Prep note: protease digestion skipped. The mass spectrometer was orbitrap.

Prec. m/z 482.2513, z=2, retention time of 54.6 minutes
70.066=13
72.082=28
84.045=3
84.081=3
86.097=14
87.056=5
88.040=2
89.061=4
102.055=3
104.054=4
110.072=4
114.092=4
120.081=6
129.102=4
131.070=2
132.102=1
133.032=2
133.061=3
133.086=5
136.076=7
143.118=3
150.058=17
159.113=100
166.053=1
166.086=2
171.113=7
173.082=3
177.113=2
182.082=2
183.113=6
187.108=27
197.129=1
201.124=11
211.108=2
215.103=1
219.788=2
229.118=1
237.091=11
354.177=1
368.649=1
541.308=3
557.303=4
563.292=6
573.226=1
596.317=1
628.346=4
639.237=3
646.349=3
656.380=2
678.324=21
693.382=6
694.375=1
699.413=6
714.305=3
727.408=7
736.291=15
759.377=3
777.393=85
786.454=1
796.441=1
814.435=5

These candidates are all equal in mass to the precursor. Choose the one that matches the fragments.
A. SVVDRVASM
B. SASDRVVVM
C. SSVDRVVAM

Pick A, SVVDRVASM.

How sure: confident
Assigned peaks: {"72.082": "immonium V", "88.040": "immonium D", "104.054": "immonium M", "143.118": "VA-CO internal", "150.058": "y1", "159.113": "a2", "171.113": "VA internal", "187.108": "b2", "215.103": "VD internal", "237.091": "y2", "557.303": "b5", "563.292": "y5", "656.380": "b6", "678.324": "y6", "699.413": "a7", "727.408": "b7", "759.377": "y7-H2O", "777.393": "y7", "796.441": "b8-H2O", "814.435": "b8"}